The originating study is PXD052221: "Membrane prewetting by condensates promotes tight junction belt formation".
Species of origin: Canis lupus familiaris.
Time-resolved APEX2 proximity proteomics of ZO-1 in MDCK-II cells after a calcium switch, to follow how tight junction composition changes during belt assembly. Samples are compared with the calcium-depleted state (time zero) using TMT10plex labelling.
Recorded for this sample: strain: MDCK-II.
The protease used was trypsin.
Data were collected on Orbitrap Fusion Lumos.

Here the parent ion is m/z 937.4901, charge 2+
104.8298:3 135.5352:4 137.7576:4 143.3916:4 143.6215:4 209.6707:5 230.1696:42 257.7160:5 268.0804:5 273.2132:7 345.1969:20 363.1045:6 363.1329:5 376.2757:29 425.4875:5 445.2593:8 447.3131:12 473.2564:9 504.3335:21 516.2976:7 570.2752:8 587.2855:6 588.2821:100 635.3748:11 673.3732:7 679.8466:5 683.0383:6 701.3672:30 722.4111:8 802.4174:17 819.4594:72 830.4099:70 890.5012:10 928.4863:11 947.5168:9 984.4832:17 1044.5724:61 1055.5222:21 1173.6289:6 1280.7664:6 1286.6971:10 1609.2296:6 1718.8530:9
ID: [TMT6plex]-DQDLEPGAPSMGAK[TMT6plex] (confidence 99%)
Modifications: a TMT 6/10/11-plex tag on the N-terminus and a TMT 6/10/11-plex tag on K14; Elemental formula: C74[13C]8H134N18[15N]2O27S; Precursor error: -0.0 ppm; Bond coverage: 13 of 13; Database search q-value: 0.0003; Source protein: Bifunctional glutamate/proline--tRNA ligase (EPRS1, A0A8P0SFT2); Protein positions: 1461-1474
Labelled peaks: 588.2821 b3, 819.4594 y6, 830.4099 b5, 1044.5724 y9, 230.1696 intact tag, 701.3672 b4, 376.2757 y1, 1055.5222 b8, 504.3335 y3, 345.1969 b1, 984.4832 b7, 802.4174 a5, 447.3131 y2, 928.4863 precursor-H2O²⁺, 635.3748 y4, 890.5012 y7, 1286.6971 y11, 473.2564 b2, 947.5168 y8, 722.4111 y5, 570.2752 b3-H2O, 445.2593 a2, 673.3732 a4